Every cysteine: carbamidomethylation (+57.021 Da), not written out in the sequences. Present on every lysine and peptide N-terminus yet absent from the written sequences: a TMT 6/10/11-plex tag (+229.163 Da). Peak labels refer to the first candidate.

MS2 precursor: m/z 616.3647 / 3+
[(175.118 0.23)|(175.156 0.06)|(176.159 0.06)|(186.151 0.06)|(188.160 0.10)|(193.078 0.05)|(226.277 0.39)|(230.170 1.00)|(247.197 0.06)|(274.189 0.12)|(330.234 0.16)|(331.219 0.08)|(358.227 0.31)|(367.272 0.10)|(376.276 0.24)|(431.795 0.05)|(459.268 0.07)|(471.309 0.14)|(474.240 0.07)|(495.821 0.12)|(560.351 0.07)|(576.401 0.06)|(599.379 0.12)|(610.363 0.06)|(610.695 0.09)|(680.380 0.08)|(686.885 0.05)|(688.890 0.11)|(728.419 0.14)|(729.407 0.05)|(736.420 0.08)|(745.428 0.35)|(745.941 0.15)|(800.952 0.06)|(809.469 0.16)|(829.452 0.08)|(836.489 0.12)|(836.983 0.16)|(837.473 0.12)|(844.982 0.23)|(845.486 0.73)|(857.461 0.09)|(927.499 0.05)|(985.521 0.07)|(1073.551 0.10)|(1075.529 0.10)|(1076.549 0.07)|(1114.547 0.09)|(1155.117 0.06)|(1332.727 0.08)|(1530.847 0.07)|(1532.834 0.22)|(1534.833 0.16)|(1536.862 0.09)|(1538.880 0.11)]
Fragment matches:
376.28: y1 +K
367.27: y2++ +K
431.80: y3++ +E
495.82: y4++ +Q
560.35: y5++ +E
688.89: y7++ +QE
745.43: y8++ +L
358.23: b1 +Q
471.31: b2 +L
599.38: b3 +Q
728.42: b4 +E
857.46: b5 +E
985.52: b6 +Q
1114.55: b7 +E
736.42: b8++ +K
680.38: y7-NH3++
330.23: a1
610.36: precursor-H2O+++
610.70: precursor-NH3+++
230.17: cleaved tag
Matches:
* QLQEEQEKK - 0.99
Mods: only the fixed ones; Calculated monoisotopic mass: 1846.0769 Da; Explained intensity: 44%; Cleavages seen: 8 of 8; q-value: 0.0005; From protein: Inner centromere protein (INCENP, Q9NQS7); Taxon: Homo sapiens; Precursor neutral mass: 1846.072 Da; Order not shown by the fragments: none

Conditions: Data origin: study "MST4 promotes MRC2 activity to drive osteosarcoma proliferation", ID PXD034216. Sample species: Homo sapiens. The enzyme used for digestion was trypsin. The mass spectrometer used was Orbitrap Fusion, with HCD as the fragmentation method.